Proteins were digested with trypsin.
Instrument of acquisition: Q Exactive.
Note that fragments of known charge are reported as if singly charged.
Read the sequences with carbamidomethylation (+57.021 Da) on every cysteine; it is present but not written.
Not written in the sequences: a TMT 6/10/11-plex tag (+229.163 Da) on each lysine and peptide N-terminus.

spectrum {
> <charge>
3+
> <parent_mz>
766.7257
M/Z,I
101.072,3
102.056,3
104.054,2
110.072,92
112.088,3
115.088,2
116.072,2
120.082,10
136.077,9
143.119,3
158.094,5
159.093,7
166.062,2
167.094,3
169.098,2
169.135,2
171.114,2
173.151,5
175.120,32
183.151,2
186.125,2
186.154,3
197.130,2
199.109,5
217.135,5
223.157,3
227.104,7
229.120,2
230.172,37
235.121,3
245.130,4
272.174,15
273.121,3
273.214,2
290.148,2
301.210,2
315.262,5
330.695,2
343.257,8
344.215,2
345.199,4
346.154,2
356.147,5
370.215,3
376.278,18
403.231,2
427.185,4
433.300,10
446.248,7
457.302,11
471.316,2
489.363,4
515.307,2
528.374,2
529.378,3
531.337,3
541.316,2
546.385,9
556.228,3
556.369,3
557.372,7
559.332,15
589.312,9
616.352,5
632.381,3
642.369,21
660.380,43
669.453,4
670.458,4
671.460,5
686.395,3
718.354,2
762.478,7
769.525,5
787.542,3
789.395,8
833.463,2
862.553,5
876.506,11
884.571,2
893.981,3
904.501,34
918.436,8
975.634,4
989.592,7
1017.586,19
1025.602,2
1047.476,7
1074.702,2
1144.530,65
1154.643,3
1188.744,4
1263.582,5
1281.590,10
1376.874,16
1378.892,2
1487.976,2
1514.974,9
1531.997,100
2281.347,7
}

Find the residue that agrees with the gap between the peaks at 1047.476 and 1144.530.
Spacing 97.054 -> proline (P), residue mass 97.053.

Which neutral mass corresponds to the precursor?
Evaluating 3 × (m/z − 1.00728) gives 2297.155 Da.

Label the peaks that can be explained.
y_1 (175.120), y_2 (290.148), y_3 (403.231), y_4 (589.312), y_5 (718.354), y_6 (789.395), y_7 (918.436), y_8 (1047.476), y_9 (1144.530), y_10 (1281.590), b_1 (345.199), b_2 (446.248), b_3 (559.332), b_4 (660.380), b_6 (904.501), b_7 (1017.586), b_8 (1154.643), y_1-NH3 (158.094), y_2-NH3 (273.121), y_10-H2O (1263.582), b_3-H2O (541.316), b_4-H2O (642.369), a_3 (531.337), a_4 (632.381), a_6 (876.506), a_7 (989.592), internal TP-CO (171.114), internal TP (199.109), internal PF-CO (217.135), internal PE (227.104), internal LD (229.120), internal HP (235.121), internal PF (245.130), internal PEE (356.147), internal PEEA (427.185), internal PEEAE (556.228), imm. E (102.056), imm. H (110.072), imm. R-NH3 (112.088), imm. F (120.082), imm. W (159.093), tag ion (230.172)

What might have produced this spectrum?
DTLTPFLHPEEAEWLDR
Posterior probability: 0.99

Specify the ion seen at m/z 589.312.
The peak at m/z 589.312 is assigned to y_4, which represents the last 4 residues (WLDR), charge 1+.